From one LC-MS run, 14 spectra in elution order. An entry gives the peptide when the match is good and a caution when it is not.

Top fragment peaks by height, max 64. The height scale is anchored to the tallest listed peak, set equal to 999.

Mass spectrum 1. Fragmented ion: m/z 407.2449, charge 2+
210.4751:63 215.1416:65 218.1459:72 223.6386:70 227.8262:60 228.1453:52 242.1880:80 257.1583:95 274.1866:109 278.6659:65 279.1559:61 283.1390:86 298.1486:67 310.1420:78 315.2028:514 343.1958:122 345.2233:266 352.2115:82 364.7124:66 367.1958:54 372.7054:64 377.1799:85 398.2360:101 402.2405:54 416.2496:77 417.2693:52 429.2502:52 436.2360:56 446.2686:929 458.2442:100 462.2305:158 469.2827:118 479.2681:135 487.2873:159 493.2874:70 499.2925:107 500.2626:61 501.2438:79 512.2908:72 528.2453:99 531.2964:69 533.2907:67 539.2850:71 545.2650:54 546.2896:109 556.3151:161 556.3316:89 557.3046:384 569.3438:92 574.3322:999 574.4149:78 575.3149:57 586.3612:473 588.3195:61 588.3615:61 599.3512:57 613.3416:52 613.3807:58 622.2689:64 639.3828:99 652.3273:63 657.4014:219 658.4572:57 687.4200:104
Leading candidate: (cam)-VAVATPAK
P(correct): 90%
Other candidates: none in contention
Mass error: -0.4 ppm | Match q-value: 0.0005 | Taxon: Homo sapiens | Measured neutral mass: 812.475 Da
Peak labels: {"218.1459": "y2", "315.2028": "y3", "343.1958": "int AVAT", "398.2360": "b4", "416.2496": "y4", "469.2827": "y5-H2O", "487.2873": "y5", "499.2925": "b5", "586.3612": "y6", "639.3828": "y7-H2O", "657.4014": "y7"}

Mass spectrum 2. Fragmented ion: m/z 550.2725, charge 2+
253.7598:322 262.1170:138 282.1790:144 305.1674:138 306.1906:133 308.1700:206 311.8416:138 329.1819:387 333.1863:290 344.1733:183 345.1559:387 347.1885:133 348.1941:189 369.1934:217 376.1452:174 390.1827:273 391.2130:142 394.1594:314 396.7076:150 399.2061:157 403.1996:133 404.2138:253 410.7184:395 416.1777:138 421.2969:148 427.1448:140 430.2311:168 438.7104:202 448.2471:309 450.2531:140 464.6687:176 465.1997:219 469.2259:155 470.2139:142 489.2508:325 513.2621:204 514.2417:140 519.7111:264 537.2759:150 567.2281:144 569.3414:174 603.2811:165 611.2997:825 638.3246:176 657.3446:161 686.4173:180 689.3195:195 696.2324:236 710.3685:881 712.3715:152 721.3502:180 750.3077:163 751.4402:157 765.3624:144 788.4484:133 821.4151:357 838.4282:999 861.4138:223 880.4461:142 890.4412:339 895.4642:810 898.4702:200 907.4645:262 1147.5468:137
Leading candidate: (cam)-FGQVYTEAK
P(correct): 90%
Other candidates: none in contention
Mass error: -3.8 ppm | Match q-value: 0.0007 | Taxon: Homo sapiens | Measured neutral mass: 1098.530 Da
Peak labels: {"262.1170": "b2", "329.1819": "y3-H2O", "347.1885": "y3", "390.1827": "b3", "394.1594": "int YTE", "410.7184": "y7-H2O^2", "430.2311": "y4-H2O", "448.2471": "y4", "465.1997": "int YTEA", "489.2508": "b4", "611.2997": "y5", "710.3685": "y6", "821.4151": "y7-NH3", "838.4282": "y7", "895.4642": "y8"}

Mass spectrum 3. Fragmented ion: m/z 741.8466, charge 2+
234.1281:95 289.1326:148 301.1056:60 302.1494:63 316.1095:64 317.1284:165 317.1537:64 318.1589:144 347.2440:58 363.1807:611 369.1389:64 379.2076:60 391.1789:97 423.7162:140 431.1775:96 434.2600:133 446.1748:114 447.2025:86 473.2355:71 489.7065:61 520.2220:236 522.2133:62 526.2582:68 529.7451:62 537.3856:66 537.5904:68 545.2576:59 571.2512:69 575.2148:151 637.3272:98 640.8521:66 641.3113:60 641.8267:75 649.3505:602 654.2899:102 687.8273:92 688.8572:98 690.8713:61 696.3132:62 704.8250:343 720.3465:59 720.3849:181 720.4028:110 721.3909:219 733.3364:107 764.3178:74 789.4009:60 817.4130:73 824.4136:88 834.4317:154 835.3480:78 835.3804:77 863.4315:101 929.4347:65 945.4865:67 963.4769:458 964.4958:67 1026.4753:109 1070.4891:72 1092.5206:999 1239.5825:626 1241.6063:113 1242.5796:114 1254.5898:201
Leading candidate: (cam)-WFEENASQSTVK
P(correct): 90%
Other candidates: none in contention
Mass error: -0.0 ppm | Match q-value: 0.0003 | Taxon: Homo sapiens | Measured neutral mass: 1481.679 Da
Peak labels: {"363.1807": "a2", "391.1789": "b2", "434.2600": "y4", "473.2355": "y9-H2O^2", "520.2220": "b3", "649.3505": "y6", "720.3849": "y7", "733.3364": "p-NH3^2", "817.4130": "y8-NH3", "834.4317": "y8", "963.4769": "y9", "1092.5206": "y10", "1239.5825": "y11"}

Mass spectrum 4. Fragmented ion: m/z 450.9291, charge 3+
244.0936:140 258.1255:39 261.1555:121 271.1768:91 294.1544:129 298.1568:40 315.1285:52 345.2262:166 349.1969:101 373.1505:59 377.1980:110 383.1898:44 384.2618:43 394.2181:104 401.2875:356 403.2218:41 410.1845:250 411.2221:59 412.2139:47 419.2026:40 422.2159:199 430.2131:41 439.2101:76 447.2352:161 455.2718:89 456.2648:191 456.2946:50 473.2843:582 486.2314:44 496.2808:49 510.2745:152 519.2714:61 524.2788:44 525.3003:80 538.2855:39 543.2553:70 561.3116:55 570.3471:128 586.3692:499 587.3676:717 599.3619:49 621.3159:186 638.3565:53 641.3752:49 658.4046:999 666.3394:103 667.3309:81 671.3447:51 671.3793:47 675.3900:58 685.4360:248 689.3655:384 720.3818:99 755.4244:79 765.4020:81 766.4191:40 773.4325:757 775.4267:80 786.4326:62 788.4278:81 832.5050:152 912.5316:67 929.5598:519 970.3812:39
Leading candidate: (cam)-AVGHPFVIQLGR
P(correct): 55%
Other candidates: AVGH(cam)PFVIQLGR 15%
Measured neutral mass: 1349.765 Da
Peak labels (first sequence): {"294.1544": "int VGH", "345.2262": "y3", "394.2181": "a4", "422.2159": "b4", "439.2101": "int GHPF", "455.2718": "y4-H2O", "473.2843": "y4", "519.2714": "b5", "525.3003": "y9-NH3^2", "586.3692": "y5", "666.3394": "b6", "685.4360": "y6", "765.4020": "b7", "832.5050": "y7", "912.5316": "y8-NH3", "929.5598": "y8"}

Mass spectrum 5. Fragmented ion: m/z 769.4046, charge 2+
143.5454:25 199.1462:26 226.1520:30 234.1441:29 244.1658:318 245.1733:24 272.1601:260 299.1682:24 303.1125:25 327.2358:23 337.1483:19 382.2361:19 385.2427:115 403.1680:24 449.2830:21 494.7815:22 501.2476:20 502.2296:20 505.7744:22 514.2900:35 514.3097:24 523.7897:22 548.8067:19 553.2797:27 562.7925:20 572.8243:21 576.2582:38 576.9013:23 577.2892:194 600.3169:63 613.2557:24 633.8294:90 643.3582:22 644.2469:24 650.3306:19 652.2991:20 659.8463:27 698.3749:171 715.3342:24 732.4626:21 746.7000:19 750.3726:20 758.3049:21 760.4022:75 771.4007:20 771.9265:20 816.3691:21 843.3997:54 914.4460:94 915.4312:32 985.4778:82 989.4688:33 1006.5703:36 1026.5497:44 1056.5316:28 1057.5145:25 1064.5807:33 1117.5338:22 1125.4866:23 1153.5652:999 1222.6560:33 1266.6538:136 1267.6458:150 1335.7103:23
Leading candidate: (cam)-TILPAAAQDVYYR
P(correct): 65%
Other candidates: none in contention
Measured neutral mass: 1536.795 Da
Peak labels: {"244.1658": "a2", "272.1601": "b2", "385.2427": "b3", "501.2476": "y3", "577.2892": "y10^2", "600.3169": "y4", "633.8294": "y11^2", "715.3342": "y5", "760.4022": "p-H2O^2", "843.3997": "y6", "914.4460": "y7", "985.4778": "y8", "1056.5316": "y9", "1153.5652": "y10", "1266.6538": "y11"}

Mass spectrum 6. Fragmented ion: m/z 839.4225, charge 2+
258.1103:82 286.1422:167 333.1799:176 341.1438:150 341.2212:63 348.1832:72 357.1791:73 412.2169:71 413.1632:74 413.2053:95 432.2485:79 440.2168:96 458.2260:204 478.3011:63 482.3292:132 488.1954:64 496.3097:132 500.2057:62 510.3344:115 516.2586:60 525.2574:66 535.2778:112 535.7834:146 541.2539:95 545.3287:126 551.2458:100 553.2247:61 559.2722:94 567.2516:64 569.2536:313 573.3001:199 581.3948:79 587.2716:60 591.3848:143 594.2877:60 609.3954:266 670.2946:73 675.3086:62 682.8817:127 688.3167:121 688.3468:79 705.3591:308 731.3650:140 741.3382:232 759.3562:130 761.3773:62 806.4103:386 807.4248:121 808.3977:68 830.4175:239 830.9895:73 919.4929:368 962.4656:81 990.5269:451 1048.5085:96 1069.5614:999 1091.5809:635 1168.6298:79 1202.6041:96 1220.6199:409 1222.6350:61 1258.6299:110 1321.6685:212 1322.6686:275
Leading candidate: VGEATETALTC(cam)LVE(cam)K
P(correct): 70%
Other candidates: none in contention
Measured neutral mass: 1676.830 Da
Peak labels: {"258.1103": "int GEA", "286.1422": "b3", "333.1799": "y2", "357.1791": "b4", "432.2485": "y3", "440.2168": "b5-H2O", "458.2260": "b5", "545.3287": "y4", "559.2722": "a6", "569.2536": "b6-H2O", "587.2716": "b6", "670.2946": "b7-H2O", "688.3167": "b7", "688.3468": "y5-NH3", "705.3591": "y5", "741.3382": "b8-H2O", "759.3562": "b8", "761.3773": "y13^2", "806.4103": "y6", "830.4175": "p-H2O^2", "919.4929": "y7", "990.5269": "y8", "1091.5809": "y9", "1202.6041": "y10-H2O", "1220.6199": "y10", "1321.6685": "y11", "1322.6686": "y11 iso1"}

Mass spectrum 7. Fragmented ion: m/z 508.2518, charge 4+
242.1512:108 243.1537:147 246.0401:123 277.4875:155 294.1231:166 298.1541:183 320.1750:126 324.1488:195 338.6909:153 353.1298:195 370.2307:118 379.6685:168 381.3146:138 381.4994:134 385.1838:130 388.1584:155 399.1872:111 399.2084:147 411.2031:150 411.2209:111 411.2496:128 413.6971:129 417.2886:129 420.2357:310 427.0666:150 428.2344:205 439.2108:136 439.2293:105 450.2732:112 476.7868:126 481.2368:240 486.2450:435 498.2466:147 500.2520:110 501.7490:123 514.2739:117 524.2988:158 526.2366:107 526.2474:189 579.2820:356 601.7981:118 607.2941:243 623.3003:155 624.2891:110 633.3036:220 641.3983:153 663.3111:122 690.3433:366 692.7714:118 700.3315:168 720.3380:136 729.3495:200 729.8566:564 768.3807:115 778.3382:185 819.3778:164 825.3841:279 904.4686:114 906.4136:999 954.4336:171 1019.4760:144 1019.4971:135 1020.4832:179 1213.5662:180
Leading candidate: no reliable match
Measured neutral mass: 2028.978 Da

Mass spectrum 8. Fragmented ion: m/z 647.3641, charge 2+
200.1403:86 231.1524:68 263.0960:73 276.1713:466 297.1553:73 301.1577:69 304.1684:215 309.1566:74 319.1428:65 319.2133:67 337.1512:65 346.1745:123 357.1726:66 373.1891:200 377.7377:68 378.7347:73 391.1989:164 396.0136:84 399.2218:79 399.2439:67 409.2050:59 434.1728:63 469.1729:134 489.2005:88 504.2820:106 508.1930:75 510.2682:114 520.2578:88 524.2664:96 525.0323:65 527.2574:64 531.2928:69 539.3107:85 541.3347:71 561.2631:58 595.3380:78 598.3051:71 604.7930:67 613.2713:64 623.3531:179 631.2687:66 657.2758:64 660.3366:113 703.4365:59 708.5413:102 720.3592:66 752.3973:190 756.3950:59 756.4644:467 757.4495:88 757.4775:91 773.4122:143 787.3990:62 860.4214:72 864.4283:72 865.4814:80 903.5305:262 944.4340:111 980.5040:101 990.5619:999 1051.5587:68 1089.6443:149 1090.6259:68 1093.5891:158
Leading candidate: (cam)-FVSFPTQVLAK
P(correct): 85%
Other candidates: none in contention
Mass error: +0.6 ppm | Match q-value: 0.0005 | Taxon: Homo sapiens | Measured neutral mass: 1292.714 Da
Peak labels: {"200.1403": "y2-H2O", "276.1713": "a2", "304.1684": "b2", "346.1745": "int FPT", "373.1891": "b3-H2O", "378.7347": "y7^2", "391.1989": "b3", "520.2578": "b4-H2O", "541.3347": "y5-NH3", "756.4644": "y7", "864.4283": "b7", "903.5305": "y8", "990.5619": "y9", "1089.6443": "y10"}

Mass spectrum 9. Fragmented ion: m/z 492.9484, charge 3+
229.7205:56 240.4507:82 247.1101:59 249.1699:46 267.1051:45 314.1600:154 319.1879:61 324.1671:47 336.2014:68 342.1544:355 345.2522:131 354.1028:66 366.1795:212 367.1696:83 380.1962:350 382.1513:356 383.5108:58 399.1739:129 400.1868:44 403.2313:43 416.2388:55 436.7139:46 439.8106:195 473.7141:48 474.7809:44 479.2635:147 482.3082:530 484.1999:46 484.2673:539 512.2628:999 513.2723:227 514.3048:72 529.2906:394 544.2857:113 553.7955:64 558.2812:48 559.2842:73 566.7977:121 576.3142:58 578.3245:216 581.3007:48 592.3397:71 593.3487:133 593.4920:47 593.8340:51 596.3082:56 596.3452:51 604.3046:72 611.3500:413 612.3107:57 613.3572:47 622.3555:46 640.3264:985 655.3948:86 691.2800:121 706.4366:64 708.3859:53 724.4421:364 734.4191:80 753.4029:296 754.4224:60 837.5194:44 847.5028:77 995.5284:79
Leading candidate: H(cam)FGLQILEHVVK
P(correct): 40%
Other candidates: (cam)-HFGLQILEHVVK 30%
Measured neutral mass: 1475.823 Da
Peak labels (first sequence): {"314.1600": "a2", "336.2014": "int HVV", "342.1544": "b2", "345.2522": "y3", "366.1795": "int EHV", "399.1739": "b3", "474.7809": "y8-NH3^2", "479.2635": "int LEHV", "482.3082": "y4", "484.2673": "a4", "512.2628": "b4", "558.2812": "b9-NH3^2", "566.7977": "b9^2", "593.3487": "y5-H2O", "611.3500": "y5", "640.3264": "b5", "724.4421": "y6", "753.4029": "b6", "837.5194": "y7", "995.5284": "b8"}

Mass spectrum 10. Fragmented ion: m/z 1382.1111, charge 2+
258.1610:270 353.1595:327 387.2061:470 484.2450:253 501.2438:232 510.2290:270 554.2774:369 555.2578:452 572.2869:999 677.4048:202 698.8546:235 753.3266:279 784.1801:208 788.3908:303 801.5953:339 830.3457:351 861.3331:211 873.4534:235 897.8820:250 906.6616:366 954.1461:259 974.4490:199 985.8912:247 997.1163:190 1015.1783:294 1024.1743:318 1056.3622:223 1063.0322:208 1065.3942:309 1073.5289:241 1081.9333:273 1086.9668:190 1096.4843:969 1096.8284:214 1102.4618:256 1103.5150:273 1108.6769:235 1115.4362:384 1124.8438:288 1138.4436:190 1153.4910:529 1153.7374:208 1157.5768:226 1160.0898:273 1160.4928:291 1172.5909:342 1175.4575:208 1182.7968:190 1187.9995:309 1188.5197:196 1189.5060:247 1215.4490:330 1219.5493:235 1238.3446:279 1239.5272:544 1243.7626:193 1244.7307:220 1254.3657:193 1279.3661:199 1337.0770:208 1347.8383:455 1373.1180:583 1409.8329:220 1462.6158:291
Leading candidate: VWTANPQQ(deam)FVEDEDDDTFSYTVR
P(correct): 35%
Other candidates: VWTANPQ(deam)QFVEDEDDDTFSYTVR 30%
Measured neutral mass: 2762.208 Da
Peak labels (first sequence): {"258.1610": "a2", "387.2061": "b3", "554.2774": "b5-H2O", "555.2578": "b5-NH3", "572.2869": "b5", "873.4534": "y7", "1073.5289": "b9", "1096.4843": "y18^2", "1103.5150": "y9", "1153.4910": "y19^2", "1172.5909": "b10", "1239.5272": "y21^2", "1373.1180": "p-H2O^2", "1462.6158": "y12"}

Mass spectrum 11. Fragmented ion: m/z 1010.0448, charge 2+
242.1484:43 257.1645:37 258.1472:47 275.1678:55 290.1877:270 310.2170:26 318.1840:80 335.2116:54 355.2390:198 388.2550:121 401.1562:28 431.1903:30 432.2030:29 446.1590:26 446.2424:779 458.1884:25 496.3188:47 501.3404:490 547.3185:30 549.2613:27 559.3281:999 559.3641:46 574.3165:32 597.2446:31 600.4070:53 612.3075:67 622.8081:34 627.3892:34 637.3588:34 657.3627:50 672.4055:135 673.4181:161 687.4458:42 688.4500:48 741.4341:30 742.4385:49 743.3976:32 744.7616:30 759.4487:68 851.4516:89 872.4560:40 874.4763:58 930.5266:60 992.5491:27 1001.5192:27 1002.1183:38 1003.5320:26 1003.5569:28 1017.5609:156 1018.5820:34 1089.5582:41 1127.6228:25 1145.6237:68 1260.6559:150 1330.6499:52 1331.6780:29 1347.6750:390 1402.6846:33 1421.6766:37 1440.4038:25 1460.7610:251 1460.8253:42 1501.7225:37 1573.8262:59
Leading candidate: (cam)-FIQLLSDQSDQSVLIQK
P(correct): 75%
Other candidates: none in contention
Measured neutral mass: 2018.075 Da
Peak labels: {"242.1484": "int IQ", "258.1472": "y2-NH3", "275.1678": "y2", "290.1877": "a2", "318.1840": "b2", "388.2550": "y3", "446.2424": "b3", "501.3404": "y4", "559.3281": "b4", "600.4070": "y5", "672.4055": "b5", "687.4458": "y6", "741.4341": "b6-H2O", "759.4487": "b6", "851.4516": "y15^2", "874.4763": "b7", "930.5266": "y8", "1001.5192": "p-NH3^2", "1017.5609": "y9", "1089.5582": "b9", "1127.6228": "y10-H2O", "1145.6237": "y10", "1260.6559": "y11", "1330.6499": "y12-NH3", "1347.6750": "y12", "1460.7610": "y13", "1501.7225": "b13-NH3", "1573.8262": "y14"}

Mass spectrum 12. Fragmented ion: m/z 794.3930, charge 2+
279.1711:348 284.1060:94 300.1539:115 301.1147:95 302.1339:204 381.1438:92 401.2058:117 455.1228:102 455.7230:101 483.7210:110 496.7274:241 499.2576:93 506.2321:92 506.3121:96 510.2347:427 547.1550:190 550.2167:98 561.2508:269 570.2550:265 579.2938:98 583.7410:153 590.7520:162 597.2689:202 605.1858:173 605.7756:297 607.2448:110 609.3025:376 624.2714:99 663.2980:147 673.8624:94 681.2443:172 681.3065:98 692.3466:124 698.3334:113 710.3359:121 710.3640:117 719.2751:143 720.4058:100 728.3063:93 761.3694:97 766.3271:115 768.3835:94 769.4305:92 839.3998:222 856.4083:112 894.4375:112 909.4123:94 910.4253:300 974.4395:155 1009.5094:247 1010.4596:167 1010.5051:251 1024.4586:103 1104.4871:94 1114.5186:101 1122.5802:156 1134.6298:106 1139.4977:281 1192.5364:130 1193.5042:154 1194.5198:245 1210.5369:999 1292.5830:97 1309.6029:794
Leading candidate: EGNPPWEVTEAVLF
P(correct): 99%
Other candidates: none in contention
Mass error: +6.2 ppm | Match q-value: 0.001 | Taxon: Homo sapiens | Measured neutral mass: 1586.771 Da
Peak labels: {"279.1711": "y2", "300.1539": "int EAV", "301.1147": "b3", "302.1339": "int TEA", "381.1438": "b4-NH3", "401.2058": "int VTEA", "510.2347": "int PPWE", "609.3025": "int PPWEV", "681.3065": "b6", "909.4123": "b8", "1010.4596": "b9", "1139.4977": "b10", "1192.5364": "b11-H2O", "1193.5042": "b11-NH3", "1210.5369": "b11", "1292.5830": "b12-NH3", "1309.6029": "b12"}

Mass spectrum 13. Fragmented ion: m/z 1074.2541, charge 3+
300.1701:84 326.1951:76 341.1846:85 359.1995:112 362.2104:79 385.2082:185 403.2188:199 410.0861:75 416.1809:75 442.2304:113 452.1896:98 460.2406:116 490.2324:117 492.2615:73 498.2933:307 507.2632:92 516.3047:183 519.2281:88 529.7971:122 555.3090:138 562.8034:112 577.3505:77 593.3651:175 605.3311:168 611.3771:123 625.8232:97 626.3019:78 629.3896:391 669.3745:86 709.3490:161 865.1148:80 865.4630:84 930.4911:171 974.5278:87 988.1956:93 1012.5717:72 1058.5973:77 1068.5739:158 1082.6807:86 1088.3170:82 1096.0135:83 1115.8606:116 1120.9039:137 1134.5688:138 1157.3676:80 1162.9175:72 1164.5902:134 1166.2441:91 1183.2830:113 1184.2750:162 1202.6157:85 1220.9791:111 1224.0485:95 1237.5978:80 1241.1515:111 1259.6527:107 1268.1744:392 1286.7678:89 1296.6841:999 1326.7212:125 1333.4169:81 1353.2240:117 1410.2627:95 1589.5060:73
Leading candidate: STLTLIPLLGVHEVVFAFVTDEH(cam)AQGTLR
P(correct): 15%
Other candidates: STLTLIPLLGVH(cam)EVVFAFVTDEHAQGTLR 15%
Measured neutral mass: 3219.740 Da
Peak labels (first sequence): {"385.2082": "b4-H2O", "403.2188": "b4", "498.2933": "b5-H2O", "516.3047": "b5", "611.3771": "b6-H2O", "629.3896": "b6", "1068.5739": "p-NH3^3", "1296.6841": "y23^2", "1353.2240": "y24^2"}

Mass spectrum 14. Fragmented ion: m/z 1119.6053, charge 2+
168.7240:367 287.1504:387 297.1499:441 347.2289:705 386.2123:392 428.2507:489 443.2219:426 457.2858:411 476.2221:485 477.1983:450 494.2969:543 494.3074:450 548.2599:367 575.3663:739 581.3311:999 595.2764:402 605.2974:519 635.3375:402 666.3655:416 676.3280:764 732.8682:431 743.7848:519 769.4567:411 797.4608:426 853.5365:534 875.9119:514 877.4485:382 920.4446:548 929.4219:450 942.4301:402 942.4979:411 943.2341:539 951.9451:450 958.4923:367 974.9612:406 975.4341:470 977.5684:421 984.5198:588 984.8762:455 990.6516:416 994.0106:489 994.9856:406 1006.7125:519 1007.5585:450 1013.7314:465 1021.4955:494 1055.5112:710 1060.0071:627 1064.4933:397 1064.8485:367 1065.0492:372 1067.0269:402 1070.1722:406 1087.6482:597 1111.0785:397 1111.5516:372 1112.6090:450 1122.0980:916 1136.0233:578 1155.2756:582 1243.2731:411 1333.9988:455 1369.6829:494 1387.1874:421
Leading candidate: unassigned
Measured neutral mass: 2237.196 Da

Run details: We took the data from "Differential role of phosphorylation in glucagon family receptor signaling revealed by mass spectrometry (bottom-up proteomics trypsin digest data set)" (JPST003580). Sample organism: Homo sapiens. Sample conditions: strain: FreeStyle 293-F; material: cells; treatment: vehicle (DMSO); time: 10 min. The proteins underwent trypsin digestion.